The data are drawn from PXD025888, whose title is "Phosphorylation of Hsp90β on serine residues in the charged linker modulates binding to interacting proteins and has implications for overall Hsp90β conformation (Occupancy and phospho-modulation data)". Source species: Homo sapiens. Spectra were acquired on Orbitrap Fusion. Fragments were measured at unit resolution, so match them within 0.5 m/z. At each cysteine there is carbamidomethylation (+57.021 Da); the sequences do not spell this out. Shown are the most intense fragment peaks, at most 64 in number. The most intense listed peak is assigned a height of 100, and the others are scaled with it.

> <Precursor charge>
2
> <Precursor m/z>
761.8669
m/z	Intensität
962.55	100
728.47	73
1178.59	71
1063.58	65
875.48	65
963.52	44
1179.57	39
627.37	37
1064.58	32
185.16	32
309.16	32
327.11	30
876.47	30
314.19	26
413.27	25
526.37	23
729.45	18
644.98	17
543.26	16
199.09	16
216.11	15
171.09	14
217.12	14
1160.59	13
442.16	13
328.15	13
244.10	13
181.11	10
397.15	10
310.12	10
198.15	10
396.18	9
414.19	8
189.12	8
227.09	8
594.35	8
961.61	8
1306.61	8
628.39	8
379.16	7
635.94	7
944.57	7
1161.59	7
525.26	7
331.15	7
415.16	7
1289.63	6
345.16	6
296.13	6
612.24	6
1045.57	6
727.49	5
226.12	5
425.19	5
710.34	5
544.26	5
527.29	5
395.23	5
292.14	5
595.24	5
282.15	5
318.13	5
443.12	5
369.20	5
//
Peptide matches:
- ESQDTSFTTLVER(+10) - very strong, 99%
Monoisotopic mass: 1521.7186 Da
Matched intensity: 78%
Protein match: Glutamine--fructose-6-phosphate aminotransferase [isomerizing] 1 (GFPT1, Q06210)
Residues: 164-176
Taxon: Homo sapiens
Stretches of unproven order: E1-S2
Fragment assignments: 185.16 [y1]; 314.19 [y2]; 413.27 [y3]; 526.37 [y4]; 627.37 [y5]; 728.47 [y6]; 875.48 [y7]; 962.55 [y8]; 1063.58 [y9]; 1178.59 [y10]; 1306.61 [y11]; 217.12 [b2]; 345.16 [b3]; 296.13 [y2-H2O]; 395.23 [y3-H2O]; 396.18 [y3-NH3]; 710.34 [y6-H2O]; 944.57 [y8-H2O]; 1045.57 [y9-H2O]; 1160.59 [y10-H2O]; 1289.63 [y11-NH3]; 644.98 [y11-H2O++]; 199.09 [b2-H2O]; 327.11 [b3-H2O]; 442.16 [b4-H2O]; 543.26 [b5-H2O]; 189.12 [a2]; 414.19 [y3 M+1]; 527.29 [y4 M+1]; 628.39 [y5 M+1]; 729.45 [y6 M+1]; 876.47 [y7 M+1]; 963.52 [y8 M+1]; 1064.58 [y9 M+1]; 1179.57 [y10 M+1]